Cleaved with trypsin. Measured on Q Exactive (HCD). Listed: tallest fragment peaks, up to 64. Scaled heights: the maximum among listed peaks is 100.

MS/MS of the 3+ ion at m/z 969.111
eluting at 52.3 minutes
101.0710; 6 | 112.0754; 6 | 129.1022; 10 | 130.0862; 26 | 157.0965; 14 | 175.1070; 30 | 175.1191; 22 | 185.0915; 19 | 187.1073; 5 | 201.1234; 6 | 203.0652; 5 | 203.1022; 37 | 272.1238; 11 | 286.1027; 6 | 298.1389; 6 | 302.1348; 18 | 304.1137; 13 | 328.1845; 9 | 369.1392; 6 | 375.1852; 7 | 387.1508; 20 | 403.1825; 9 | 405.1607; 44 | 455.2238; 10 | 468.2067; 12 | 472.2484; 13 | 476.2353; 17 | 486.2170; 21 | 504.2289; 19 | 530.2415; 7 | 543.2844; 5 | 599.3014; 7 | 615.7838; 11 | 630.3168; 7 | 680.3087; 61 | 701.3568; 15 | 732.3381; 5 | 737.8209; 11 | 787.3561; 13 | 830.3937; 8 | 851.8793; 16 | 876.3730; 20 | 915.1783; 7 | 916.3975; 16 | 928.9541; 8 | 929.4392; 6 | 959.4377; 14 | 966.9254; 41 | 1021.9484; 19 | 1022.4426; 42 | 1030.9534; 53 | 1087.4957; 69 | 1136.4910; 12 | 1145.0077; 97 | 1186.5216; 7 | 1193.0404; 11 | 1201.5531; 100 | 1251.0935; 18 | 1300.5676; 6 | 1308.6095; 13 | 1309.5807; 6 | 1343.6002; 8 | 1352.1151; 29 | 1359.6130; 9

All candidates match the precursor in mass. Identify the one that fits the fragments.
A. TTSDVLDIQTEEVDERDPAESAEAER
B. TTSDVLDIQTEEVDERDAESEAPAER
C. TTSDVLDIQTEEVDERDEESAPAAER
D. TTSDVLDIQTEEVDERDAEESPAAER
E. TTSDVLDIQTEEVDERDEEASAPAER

Which one? E, TTSDVLDIQTEEVDERDEEASAPAER. Looking at matched b and y ions, we get 21 for A, 23 for B, 24 for C, 23 for D and 26 for E.

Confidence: 0.99
Peaks accounted for: 101.0710 -> imm(Q), 175.1070 -> a2, 175.1191 -> y1, 185.0915 -> b2-H2O, 203.0652 -> SD internal, 203.1022 -> b2, 272.1238 -> b3-H2O, 286.1027 -> TSD-H2O internal, 298.1389 -> PAE internal, 302.1348 -> SDV internal, 304.1137 -> TSD internal, 328.1845 -> DVL internal, 387.1508 -> b4-H2O, 403.1825 -> TSDV internal, 405.1607 -> b4, 455.2238 -> y4-NH3, 472.2484 -> y4, 476.2353 -> a5, 486.2170 -> b5-H2O, 504.2289 -> b5, 543.2844 -> y5, 599.3014 -> b6-H2O, 615.7838 -> y11++, 630.3168 -> y6, 680.3087 -> y12++, 701.3568 -> y7, 732.3381 -> b7, 737.8209 -> y13++, 787.3561 -> y14++, 830.3937 -> y8, 851.8793 -> y15++, 916.3975 -> y16++, 959.4377 -> y9, 966.9254 -> y17++, 1021.9484 -> y18-H2O++, 1022.4426 -> y18-NH3++, 1030.9534 -> y18++, 1087.4957 -> y19++, 1136.4910 -> y20-NH3++, 1145.0077 -> y20++, 1193.0404 -> y21-NH3++, 1201.5531 -> y21++, 1251.0935 -> y22++, 1308.6095 -> y23++, 1343.6002 -> y24-NH3++, 1352.1151 -> y24++, 1359.6130 -> y12